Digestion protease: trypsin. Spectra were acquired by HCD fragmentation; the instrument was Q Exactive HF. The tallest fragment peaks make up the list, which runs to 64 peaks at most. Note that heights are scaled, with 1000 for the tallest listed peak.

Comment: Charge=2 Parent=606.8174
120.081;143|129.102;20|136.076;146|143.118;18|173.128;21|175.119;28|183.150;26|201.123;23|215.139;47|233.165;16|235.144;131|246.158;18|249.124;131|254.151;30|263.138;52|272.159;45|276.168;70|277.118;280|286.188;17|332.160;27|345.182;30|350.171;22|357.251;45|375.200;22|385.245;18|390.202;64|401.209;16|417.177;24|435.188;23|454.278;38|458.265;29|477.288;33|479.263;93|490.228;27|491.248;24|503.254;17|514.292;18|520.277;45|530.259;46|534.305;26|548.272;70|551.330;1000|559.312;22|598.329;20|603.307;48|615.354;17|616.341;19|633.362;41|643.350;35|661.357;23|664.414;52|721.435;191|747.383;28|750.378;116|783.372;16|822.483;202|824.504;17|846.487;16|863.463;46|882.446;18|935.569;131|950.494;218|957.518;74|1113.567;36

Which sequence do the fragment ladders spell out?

The neutral mass of the precursor (m/z 606.8174, 2+) is 1211.620 Da.

y-ion series, C-terminus onward, starting at 19.018 (water plus a proton):
y1 175.119: +156.101 = R
y2 246.158: +71.039 = A
y3 375.200: +129.042 = E
y4 490.228: +115.028 = D
y5 603.307: +113.079 = L/I
y6 750.378: +147.071 = F
y7 863.463: +113.085 = L/I
y8 950.494: +87.031 = S
y9 1113.567: +163.073 = Y
Final y -> MH+: 99.06 = V

b ladder from the N-terminus, baseline proton = 1.007:
b2 263.138: +262.131 = possibly V + Y
b3 350.171: +87.033 = S

The matched peptide is VYSLFLDEAR, calculated mass 1211.619 Da. The masses do not tell L from I, so that choice is not read from the ladders.

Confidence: 0.99
Fragment matches: 950.494 = y8; 136.076 = imm. Y; 120.081 = imm. F; 235.144 = a2; 750.378 = y6; 548.272 = y9-H2O 2+; 263.138 = b2; 603.307 = y5; 863.463 = y7; 1113.567 = y9; 175.119 = y1; 332.160 = b3-H2O; 490.228 = y4; 375.200 = y3; 350.171 = b3; 246.158 = y2